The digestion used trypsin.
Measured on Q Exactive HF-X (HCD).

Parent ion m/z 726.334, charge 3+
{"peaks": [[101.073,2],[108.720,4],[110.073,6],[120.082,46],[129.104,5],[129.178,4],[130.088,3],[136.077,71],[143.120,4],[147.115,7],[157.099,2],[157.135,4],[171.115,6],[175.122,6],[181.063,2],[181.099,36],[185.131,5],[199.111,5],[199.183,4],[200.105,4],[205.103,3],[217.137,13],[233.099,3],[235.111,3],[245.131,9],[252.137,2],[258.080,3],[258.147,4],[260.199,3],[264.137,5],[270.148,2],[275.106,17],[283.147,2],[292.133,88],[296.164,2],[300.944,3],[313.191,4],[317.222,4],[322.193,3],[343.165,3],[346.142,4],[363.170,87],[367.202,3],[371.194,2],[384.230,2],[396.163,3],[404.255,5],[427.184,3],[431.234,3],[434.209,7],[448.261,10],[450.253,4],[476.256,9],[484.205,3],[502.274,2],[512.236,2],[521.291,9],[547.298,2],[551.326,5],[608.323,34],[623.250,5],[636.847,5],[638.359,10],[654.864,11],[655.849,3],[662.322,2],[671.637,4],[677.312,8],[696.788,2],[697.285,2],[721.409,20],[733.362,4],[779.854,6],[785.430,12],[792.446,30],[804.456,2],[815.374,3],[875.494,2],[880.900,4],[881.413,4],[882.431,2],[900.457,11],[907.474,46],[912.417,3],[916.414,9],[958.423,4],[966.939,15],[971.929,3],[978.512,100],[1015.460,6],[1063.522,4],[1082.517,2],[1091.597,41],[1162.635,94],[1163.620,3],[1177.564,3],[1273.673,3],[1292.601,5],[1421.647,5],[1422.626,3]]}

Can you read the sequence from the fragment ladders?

Precursor m/z 726.334 at 3+ works out to 2175.980 Da neutral mass.

y series, C-terminal residue first, counted from water plus a proton (19.018):
y1 147.115: +128.097 = K
y2 260.199: +113.084 = L/I
y3 317.222: +57.023 = G
y4 404.255: +87.033 = S
y5 551.326: +147.071 = F
y6 638.359: +87.033 = S
y7 785.430: +147.071 = F
y8 900.457: +115.027 = D
y9 1063.522: +163.065 = Y
y10 1177.564: +114.042 = N
y11 1292.601: +115.037 = D
y12 1421.647: +129.046 = E
The gap from the last y ion to the whole peptide (MH+) is 755.34, which corresponds to an unassigned stretch

What the steps support is [755.34]EDNYDFSFSGLK; they leave the rest open. L stands for leucine or isoleucine, which have the same mass.

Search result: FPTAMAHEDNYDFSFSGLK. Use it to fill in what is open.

FPTAMAH accounts for the 755.34 gap (calc. 755.342).
Total: 2175.957 Da calculated, 2175.980 Da from the precursor.

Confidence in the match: confident
Peak annotations: {"internal FSG": 292.133, "Y immonium": 136.077, "F immonium": 120.082, "y17++": 966.939, "a2": 217.137, "y7": 785.430, "y8": 900.457, "y6": 638.359, "b2": 245.131, "y16++": 916.414, "y18+++": 677.312, "y1": 147.115, "y13++": 779.854, "y18++": 1015.460, "H immonium": 110.073, "y1-H2O": 129.104, "y4": 404.255, "y11": 1292.601, "y12": 1421.647, "y5": 551.326, "y17-NH3++": 958.423, "y3": 317.222, "y9": 1063.522, "internal SGL": 258.147, "y15++": 880.900, "y1-NH3": 130.088, "y10": 1177.564, "y14++": 815.374, "y2": 260.199, "internal PTA-H2O": 252.137, "internal PTA": 270.148, "b12++ iso1": 697.285, "b12++": 696.788}